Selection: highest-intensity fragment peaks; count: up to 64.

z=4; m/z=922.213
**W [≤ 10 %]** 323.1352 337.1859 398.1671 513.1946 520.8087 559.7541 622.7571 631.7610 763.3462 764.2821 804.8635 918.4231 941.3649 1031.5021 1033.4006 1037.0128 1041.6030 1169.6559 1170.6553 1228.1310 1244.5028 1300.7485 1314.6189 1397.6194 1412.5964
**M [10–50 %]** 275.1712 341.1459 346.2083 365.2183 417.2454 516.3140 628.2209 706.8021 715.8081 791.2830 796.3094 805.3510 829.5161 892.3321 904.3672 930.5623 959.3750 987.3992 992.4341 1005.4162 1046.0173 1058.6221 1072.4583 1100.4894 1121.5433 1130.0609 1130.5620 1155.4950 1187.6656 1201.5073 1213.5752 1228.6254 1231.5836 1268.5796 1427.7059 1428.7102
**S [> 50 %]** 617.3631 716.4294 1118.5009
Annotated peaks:
m/z 275.1712: y3
m/z 346.2083: y4
m/z 417.2454: y5
m/z 516.3140: y6
m/z 617.3631: y7
m/z 716.4294: y8
m/z 829.5161: y9
m/z 930.5623: y10
m/z 1058.6221: y11
m/z 1187.6656: y12
m/z 1300.7485: y13
m/z 1046.0173: y21^2
m/z 1130.0609: y23^2
m/z 1228.1310: y25^2
m/z 892.3321: b8
m/z 1005.4162: b9
m/z 1118.5009: b10
m/z 1231.5836: b11
m/z 1427.7059: b13
m/z 1041.6030: y11-NH3
m/z 520.8087: y11-H2O^2
m/z 1169.6559: y12-H2O
m/z 1037.0128: y21-H2O^2
m/z 1121.5433: y23-NH3^2
m/z 987.3992: b9-H2O
m/z 1100.4894: b10-H2O
m/z 1213.5752: b11-H2O
m/z 337.1859: internal PAPA
m/z 365.2183: internal PVPA
m/z 398.1671: internal PAGGD
m/z 513.1946: internal PAGGDD
m/z 1130.5620: y23^2 isotope
m/z 1170.6553: y12-H2O isotope
m/z 1228.6254: y25^2 isotope
m/z 1428.7102: b13 isotope
Suggested sequence: AEDGFEDQILIPVPAPAGGDDDYIEQTLVTVAAAGK
How sure: firm, 99%
Competing matches: nothing close
Mods: none
Molecular formula: C163H253N39O58
Calculated monoisotopic mass: 3684.8047 Da
Cleavages seen: 17 of 35
Protein: Transcriptional repressor protein YY1 (YY1, P25490)
Residues: 123-158
Organism: Homo sapiens
Neutral mass: 3684.823 Da
Residues whose order the peaks leave open: A1-Q8, P12-V13, P14-A15, P16-Y23, A34-K36

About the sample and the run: The analysed material came from Homo sapiens. The proteins underwent trypsin digestion. The spectra were recorded with HCD fragmentation.